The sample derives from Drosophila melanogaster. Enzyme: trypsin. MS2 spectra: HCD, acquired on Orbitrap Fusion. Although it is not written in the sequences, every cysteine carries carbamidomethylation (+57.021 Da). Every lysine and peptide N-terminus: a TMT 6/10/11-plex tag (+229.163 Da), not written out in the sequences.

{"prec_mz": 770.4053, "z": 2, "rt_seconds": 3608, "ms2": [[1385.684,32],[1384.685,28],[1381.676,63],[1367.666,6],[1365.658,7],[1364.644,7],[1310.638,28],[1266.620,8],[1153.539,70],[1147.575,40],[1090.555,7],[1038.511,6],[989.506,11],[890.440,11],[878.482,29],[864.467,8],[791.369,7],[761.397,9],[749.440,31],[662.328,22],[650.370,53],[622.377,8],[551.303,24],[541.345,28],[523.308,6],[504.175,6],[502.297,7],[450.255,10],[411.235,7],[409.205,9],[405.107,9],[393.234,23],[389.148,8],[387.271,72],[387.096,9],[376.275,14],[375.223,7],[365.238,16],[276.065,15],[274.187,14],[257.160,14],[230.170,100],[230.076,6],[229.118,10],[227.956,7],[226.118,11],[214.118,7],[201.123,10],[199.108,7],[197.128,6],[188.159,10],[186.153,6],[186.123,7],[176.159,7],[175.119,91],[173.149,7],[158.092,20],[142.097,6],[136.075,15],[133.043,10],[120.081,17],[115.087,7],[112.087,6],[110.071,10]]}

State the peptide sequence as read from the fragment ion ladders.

With m/z 770.4053 and charge 2+, the precursor has a neutral mass of 1538.796 Da.

y ladder, starting at 19.018 for water plus a proton, read from the C-terminus:
y1 175.119: +156.101 = R
y2 274.187: +99.068 = V
y3 387.271: +113.084 = L/I
y4 502.297: +115.026 = D
y5 662.328: +160.031 = C(+57.02)
y6 791.369: +129.041 = E
y7 890.440: +99.071 = V
y8 989.506: +99.066 = V
y9 1090.555: +101.049 = T
y10 1147.575: +57.020 = G
From the last y ion to the intact peptide (MH+): 392.23 = Y with the terminal +229.16

b ions in order from the N-terminus, measured from a proton (1.007):
b1 393.234: +392.227 = Y with the terminal +229.16
b2 450.255: +57.021 = G
b3 551.303: +101.048 = T
b4 650.370: +99.067 = V
b5 749.440: +99.070 = V
b6 878.482: +129.042 = E
b7 1038.511: +160.029 = C(+57.02)
b8 1153.539: +115.028 = D
b9 1266.620: +113.081 = L/I
MH+ less water exceeds the last b ion by 255.17, corresponding to maybe R + V; order not shown

We match the spectrum to YGTVVECDIVR, calculated mass 1538.797 Da. The steps do not tell L from I, so the letters chosen there are not shown by the ladders.

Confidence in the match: 0.99
Assigned peaks:
  112.087 imm. R-NH3
  133.043 imm. C(cam)
  136.075 imm. Y
  158.092 y1-NH3
  175.119 y1
  201.123 internal TV
  229.118 internal VE
  230.170 tag ion
  257.160 y2-NH3
  274.187 y2
  276.065 internal CD
  365.238 a1
  387.096 internal ECD-H2O
  387.271 y3
  389.148 internal VEC
  393.234 b1
  405.107 internal ECD
  450.255 b2
  502.297 y4
  504.175 internal VECD
  523.308 a3
  551.303 b3
  622.377 a4
  650.370 b4
  662.328 y5
  749.440 b5
  761.397 parent-H2O^2
  791.369 y6
  878.482 b6
  890.440 y7
  989.506 y8
  1038.511 b7
  1090.555 y9
  1147.575 y10
  1153.539 b8
  1266.620 b9